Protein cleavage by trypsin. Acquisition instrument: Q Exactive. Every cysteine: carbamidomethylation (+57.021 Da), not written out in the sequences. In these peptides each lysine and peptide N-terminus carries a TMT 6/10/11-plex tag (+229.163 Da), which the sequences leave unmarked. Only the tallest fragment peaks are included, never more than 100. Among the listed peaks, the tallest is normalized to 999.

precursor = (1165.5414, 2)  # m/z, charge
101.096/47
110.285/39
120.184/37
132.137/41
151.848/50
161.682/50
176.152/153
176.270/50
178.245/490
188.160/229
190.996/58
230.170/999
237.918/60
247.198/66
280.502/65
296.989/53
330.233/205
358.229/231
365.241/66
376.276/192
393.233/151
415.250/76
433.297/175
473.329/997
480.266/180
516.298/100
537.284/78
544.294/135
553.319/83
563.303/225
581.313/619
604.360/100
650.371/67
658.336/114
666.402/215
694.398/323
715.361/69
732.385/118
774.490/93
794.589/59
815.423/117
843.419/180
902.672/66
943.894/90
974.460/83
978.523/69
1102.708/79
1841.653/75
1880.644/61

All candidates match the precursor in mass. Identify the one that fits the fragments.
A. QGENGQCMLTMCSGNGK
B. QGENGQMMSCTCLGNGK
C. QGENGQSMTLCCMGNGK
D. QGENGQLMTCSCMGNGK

B: QGENGQMMSCTCLGNGK. How many b and y ions does each candidate match? 9 for A, 11 for B, 9 for C and 9 for D.

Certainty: very high
Assignments:
376.276 → y1+ +K
433.297 → y2+ +G
604.360 → y4+ +GN
978.523 → y7+ +TCL
358.229 → b1+ +Q
415.250 → b2+ +G
544.294 → b3+ +E
658.336 → b4+ +N
715.361 → b5+ +G
843.419 → b6+ +Q
974.460 → b7+ +M
330.233 → a1+
516.298 → a3+
815.423 → a6+
230.170 → tag ion